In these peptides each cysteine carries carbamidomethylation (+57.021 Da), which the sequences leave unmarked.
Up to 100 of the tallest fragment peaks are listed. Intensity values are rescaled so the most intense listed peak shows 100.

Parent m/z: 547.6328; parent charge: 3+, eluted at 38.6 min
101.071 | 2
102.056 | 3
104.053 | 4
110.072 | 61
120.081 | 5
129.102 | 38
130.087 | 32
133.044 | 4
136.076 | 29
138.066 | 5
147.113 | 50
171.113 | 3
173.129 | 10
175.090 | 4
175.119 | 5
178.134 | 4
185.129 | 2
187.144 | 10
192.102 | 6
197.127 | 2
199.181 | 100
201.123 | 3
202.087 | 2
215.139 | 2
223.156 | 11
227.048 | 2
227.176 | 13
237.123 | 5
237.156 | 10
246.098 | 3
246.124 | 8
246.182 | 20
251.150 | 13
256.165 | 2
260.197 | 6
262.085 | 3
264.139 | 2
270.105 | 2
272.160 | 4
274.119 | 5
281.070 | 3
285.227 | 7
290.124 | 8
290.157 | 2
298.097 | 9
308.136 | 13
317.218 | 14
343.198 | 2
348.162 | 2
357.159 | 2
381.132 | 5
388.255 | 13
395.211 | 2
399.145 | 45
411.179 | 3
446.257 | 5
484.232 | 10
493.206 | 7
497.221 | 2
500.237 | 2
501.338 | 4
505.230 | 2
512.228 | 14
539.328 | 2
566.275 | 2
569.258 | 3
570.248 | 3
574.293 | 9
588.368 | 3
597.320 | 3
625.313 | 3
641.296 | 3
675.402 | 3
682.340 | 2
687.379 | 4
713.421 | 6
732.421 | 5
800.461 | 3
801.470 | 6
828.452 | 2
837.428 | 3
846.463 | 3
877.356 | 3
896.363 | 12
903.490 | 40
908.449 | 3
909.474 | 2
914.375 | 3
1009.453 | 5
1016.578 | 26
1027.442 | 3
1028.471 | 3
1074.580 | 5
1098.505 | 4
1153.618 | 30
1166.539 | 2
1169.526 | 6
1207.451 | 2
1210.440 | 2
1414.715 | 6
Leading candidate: IITCHLGNGSSLAAVK (confident)
Molecular formula: C70H121N21O22S; Calculated mass: 1639.8716 Da; Mass error: +3.0 ppm; Bond coverage: 13 of 15; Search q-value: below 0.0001; Source protein: Acetate kinase (ackA, A0A0B7H073); Residues: 203-218; Precursor neutral mass: 1639.877 Da
Peak identities:
  199.18 a2
  110.07 Imm-H
  147.11 y1
  399.15 internal TCH
  903.49 y10
  129.10 y1-18
  130.09 y1-17
  1153.62 y12
  1016.58 y11
  246.18 y2
  317.22 y3
  512.23 internal ITCH
  227.18 b2
  251.15 internal HL
  388.26 y4
  223.16 internal HL-28
  173.13 internal SL-28
  187.14 internal IT-28
  298.10 internal CH
  1414.72 y14
  732.42 y8
  381.13 internal TCH-18
  501.34 y5
  133.04 Imm-C(cam)
  272.16 internal SLA
  846.46 y9
  588.37 y6
  597.32 a5
  201.12 internal SL
  625.31 b5
  262.09 internal TC
  411.18 internal CHL
  675.40 y7
  171.11 internal LG
  256.17 internal LAA
  215.14 internal IT
  185.13 internal LA
  828.45 y9-18
  343.20 internal SLAA
  909.47 b8
  197.13 internal IT-18

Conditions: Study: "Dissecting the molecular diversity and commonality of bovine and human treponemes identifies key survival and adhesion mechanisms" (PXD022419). The peptides come from proteins digested with trypsin. MS instrument: Q Exactive.